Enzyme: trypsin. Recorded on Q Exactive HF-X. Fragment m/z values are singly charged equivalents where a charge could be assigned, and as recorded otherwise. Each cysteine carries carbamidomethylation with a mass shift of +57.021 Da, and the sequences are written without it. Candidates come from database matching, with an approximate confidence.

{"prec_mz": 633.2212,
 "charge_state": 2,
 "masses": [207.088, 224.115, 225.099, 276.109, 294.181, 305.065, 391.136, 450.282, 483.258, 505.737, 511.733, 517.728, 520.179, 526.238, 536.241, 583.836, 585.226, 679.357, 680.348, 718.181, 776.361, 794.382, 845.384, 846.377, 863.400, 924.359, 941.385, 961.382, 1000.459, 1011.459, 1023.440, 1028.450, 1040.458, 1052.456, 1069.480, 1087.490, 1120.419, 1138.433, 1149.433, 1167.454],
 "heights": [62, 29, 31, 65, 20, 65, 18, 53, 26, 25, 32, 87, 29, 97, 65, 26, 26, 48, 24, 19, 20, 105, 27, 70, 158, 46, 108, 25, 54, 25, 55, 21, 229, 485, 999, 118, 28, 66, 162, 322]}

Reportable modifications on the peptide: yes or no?
Yes, it has phosphorylation on S1 and phosphorylation on S3.

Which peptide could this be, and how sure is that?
{"S[Phospho]HS[Phospho]DNDRFK": "99%"}

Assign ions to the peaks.
ion	m/z
b(2)-H3PO4	207.088
y(2)	294.181
b(2)	305.065
y(3)	450.282
y(5)	679.357
b(6)-H3PO4	718.181
y(6)-H2O	776.361
y(6)	794.382
y(7)-H3PO4	863.400
y(7)	961.382
y(8)-H3PO4	1000.459